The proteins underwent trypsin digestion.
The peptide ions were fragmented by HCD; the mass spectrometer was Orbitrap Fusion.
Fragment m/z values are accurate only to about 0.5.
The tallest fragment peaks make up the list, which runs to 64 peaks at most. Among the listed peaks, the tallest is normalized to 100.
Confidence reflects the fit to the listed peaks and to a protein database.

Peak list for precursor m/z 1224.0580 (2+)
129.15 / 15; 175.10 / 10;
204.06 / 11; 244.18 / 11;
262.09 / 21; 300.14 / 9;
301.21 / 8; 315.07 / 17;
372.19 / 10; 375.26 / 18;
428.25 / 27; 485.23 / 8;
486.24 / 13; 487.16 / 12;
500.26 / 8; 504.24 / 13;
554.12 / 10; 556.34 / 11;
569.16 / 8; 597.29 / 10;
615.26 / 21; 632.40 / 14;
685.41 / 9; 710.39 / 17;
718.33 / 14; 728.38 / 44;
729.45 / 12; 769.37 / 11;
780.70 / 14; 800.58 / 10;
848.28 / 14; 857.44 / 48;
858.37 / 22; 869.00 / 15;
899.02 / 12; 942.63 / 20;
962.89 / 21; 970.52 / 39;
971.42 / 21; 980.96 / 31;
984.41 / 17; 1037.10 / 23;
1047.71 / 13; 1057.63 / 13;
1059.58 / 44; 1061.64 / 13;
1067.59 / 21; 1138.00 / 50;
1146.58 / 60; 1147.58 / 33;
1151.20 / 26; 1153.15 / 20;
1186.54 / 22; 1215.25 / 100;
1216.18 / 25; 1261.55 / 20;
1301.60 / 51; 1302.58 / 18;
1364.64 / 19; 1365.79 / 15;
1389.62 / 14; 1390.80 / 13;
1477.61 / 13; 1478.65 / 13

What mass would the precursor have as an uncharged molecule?
Result 2446.101 Da; calc: (m/z − 1.00728) × 2.

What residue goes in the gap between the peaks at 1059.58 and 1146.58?
A difference of 87.00 is observed; it matches serine (S), residue mass 87.03.

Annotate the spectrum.
m/z 262.09: y2
m/z 375.26: y3
m/z 504.24: y4
m/z 632.40: y5
m/z 848.28: y7
m/z 1059.58: y9
m/z 1146.58: y10
m/z 1261.55: y11
m/z 1477.61: y13
m/z 980.96: y17^2
m/z 1138.00: y21^2
m/z 315.07: b4
m/z 372.19: b5
m/z 487.16: b6
m/z 615.26: b7
m/z 728.38: b8
m/z 857.44: b9
m/z 970.52: b10
m/z 1057.63: b11
m/z 1186.54: b12
m/z 1301.60: b13
m/z 800.58: b16^2
m/z 1037.10: b20^2
m/z 1151.20: b22^2
m/z 129.15: y1-18
m/z 486.24: y4-18
m/z 597.29: b7-18
m/z 710.39: b8-18
m/z 244.18: b3 or y2-18
m/z 1215.25: precursor-18^2
m/z 729.45: b8 isotope
m/z 858.37: b9 isotope
m/z 971.42: b10 isotope
m/z 1147.58: y10 isotope
m/z 1302.58: b13 isotope
m/z 1478.65: y13 isotope

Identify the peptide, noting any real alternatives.
* GDAAGDKLELSEDSPNSEQELDK 99%

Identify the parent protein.
Sickle tail protein (Skt, A2AQ25), residues 1022 to 1044; number of other genes with the same peptide: 1.

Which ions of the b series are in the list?
b4, b5, b6, b7, b8, b9, b10, b11, b12, b13, b16, b20 and b22.

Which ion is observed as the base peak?
m/z 1215.25 represents precursor-18^2, namely the whole peptide after loss of water.